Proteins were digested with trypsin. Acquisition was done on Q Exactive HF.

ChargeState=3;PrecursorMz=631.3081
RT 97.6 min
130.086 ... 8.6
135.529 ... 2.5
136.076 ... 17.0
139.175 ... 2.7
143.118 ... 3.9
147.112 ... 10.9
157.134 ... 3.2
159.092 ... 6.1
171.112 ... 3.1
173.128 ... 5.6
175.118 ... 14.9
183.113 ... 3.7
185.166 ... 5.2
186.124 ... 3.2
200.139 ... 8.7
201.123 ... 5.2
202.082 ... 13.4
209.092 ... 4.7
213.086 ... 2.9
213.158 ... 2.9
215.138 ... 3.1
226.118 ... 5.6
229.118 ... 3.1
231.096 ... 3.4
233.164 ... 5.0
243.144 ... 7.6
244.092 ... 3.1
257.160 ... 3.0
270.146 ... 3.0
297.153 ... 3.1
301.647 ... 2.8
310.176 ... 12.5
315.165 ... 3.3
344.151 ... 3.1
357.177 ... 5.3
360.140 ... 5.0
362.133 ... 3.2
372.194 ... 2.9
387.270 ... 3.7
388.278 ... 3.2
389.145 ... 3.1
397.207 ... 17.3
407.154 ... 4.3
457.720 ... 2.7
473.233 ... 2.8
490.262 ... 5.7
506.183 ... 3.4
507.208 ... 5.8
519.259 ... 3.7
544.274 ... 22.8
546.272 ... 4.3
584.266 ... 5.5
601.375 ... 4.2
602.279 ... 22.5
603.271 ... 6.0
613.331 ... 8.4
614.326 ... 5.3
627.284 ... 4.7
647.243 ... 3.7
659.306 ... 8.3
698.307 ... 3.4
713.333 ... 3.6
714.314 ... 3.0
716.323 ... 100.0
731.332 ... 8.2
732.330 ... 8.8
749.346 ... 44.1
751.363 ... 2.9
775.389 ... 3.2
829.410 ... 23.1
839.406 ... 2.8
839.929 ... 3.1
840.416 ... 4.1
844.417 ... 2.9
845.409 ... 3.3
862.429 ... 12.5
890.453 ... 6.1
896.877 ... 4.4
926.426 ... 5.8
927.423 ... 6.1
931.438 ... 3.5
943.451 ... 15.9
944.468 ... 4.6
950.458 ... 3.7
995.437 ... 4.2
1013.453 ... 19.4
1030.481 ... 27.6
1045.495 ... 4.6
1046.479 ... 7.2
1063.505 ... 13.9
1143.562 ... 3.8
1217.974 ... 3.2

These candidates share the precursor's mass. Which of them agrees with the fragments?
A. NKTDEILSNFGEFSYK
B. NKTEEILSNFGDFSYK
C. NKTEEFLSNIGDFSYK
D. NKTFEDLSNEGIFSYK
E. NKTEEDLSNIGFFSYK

Answer: C
Tally of matched b and y ions: 5 for A, 10 for B, 16 for C, 5 for D and 8 for E.

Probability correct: 99%
Matched peaks: 147.112 y1 | 310.176 y2 | 397.207 y3 | 544.274 y4 | 659.306 y5 | 716.323 y6 | 829.410 y7 | 943.451 y8 | 1030.481 y9 | 1143.562 y10 | 243.144 b2 | 473.233 b4 | 602.279 b5 | 749.346 b6 | 862.429 b7 | 1063.505 b9 | 130.086 y1-NH3 | 698.307 y6-H2O | 926.426 y8-NH3 | 1013.453 y9-NH3 | 226.118 b2-NH3 | 584.266 b5-H2O | 731.332 b6-H2O | 844.417 b7-H2O | 845.409 b7-NH3 | 1045.495 b9-H2O | 1046.479 b9-NH3 | 143.118 IG-CO internal | 171.112 IG internal | 173.128 LS-CO internal | 183.113 LS-H2O internal | 201.123 LS internal | 202.082 SN internal | 213.086 TE-H2O internal | 231.096 TE internal | 297.153 LSN-H2O internal | 315.165 LSN internal | 360.140 TEE internal | 407.154 GDFS internal | 507.208 TEEF internal | 136.076 imm(Y) | 927.423 y8-NH3 13C